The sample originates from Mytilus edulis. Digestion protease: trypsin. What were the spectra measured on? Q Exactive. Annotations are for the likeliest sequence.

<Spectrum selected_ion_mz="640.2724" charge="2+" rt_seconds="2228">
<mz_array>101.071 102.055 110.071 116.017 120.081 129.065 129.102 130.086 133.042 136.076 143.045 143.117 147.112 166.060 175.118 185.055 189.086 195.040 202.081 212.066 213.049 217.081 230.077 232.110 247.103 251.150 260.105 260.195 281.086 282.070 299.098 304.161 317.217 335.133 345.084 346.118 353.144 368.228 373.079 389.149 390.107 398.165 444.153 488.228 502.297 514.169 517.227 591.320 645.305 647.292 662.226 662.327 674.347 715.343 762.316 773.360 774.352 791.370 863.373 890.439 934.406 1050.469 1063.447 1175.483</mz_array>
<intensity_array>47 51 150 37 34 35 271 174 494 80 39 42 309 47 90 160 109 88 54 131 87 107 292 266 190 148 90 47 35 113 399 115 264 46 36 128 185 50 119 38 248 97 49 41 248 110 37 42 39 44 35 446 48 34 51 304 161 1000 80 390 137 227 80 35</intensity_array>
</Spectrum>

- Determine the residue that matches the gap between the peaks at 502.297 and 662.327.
  Measured gap 160.030 versus residue mass 160.031: a match to cysteine (C) with carbamidomethylation.

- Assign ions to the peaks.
  147.112	y1 +K
260.195	y2 +L
317.217	y3 +G
502.297	y5 +GQ
662.327	y6 +C(cam)
791.370	y7 +E
890.439	y8 +V
1050.469	y9 +C(cam)
230.077	b2 +DN
390.107	b3 +C(cam)
129.102	y1-H2O
130.086	y1-NH3
645.305	y6-NH3
773.360	y7-H2O
517.227	y9-NH3++
212.066	b2-H2O
213.049	b2-NH3
373.079	b3-NH3
202.081	a2
232.110	int(C(cam)V-CO)
260.105	int(C(cam)V)
346.118	int(C(cam)GQ)
389.149	int(C(cam)VE)
101.071	imm. Q
102.055	imm. E
133.042	imm. C(cam)

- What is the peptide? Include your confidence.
  DNC(cam)VEC(cam)GQGLK
Estimated probability: 99%